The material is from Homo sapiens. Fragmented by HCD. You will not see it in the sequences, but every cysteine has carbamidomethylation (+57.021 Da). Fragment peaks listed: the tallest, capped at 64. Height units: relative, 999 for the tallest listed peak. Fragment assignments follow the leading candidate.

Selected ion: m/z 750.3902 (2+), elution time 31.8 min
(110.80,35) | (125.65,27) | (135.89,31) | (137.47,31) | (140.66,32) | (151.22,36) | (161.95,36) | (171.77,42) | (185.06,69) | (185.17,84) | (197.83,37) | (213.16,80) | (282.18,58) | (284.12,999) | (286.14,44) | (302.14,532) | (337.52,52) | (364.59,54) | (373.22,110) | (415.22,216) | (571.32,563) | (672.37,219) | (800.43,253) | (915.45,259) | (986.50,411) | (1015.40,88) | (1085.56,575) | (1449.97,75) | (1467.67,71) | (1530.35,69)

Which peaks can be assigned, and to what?
185.06 (b2-H2O), 185.17 (int(VI-CO)), 213.16 (int(VI)), 284.12 (b3-H2O), 286.14 (int(VAD)), 302.14 (b3), 373.22 (y3), 415.22 (b4), 571.32 (y5), 672.37 (y6), 800.43 (y7), 915.45 (y8), 986.50 (y9), 1085.56 (y10)

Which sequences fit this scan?
DSVIVADQTPTPTR, probability 99%

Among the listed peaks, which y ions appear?
y3, y5, y6, y7, y8, y9 and y10.